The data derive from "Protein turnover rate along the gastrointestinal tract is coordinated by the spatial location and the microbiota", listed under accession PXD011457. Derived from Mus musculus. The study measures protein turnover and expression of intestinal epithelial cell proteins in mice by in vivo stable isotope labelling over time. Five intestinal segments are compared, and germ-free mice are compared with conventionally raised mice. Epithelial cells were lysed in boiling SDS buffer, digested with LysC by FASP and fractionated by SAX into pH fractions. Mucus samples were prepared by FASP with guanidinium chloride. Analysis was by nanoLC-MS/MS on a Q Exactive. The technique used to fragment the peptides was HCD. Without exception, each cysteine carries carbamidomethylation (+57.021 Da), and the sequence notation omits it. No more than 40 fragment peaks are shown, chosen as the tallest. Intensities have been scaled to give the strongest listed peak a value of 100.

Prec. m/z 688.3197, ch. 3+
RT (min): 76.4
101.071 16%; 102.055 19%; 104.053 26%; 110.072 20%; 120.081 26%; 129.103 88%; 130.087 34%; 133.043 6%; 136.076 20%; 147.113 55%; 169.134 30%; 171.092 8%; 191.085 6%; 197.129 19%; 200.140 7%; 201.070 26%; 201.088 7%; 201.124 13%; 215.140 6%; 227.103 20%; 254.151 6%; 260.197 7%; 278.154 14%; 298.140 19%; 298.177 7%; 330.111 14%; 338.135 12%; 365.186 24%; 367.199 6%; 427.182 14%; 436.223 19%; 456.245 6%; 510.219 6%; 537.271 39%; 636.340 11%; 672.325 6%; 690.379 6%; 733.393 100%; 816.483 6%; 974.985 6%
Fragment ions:
147.113: y(1)
278.154: y(2)
365.186: y(3)
436.223: y(4)
537.271: y(5)
636.340: y(6)
733.393: y(7)
367.199: y(7)^2
129.103: y(1)-H2O
130.087: y(1)-NH3
201.070: b(2)-H2O
330.111: b(3)-H2O
191.085: a(2)
169.134: int PV-CO
197.129: int PV
201.088: int EA
201.124: int VT
227.103: int EP
298.140: int PEA
298.177: int PVT
427.182: int EPEA
456.245: int PVTAS
102.055: imm(E)
104.053: imm(M)
Top candidate: MSEPEAETNGGNLPVTASMK, probability 90%
Modifications: none
Elemental formula: C84H139N23O33S2
Precursor mass error: +1.2 ppm
Share of listed intensity explained: 79%
Bond coverage: 7 of 19
Protein: Erbin (Erbin, Q80TH2)
Residues: 558-577
Organism: Mus musculus
Precursor neutral mass: 2061.937 Da
Residues the ladder does not order: M1-L13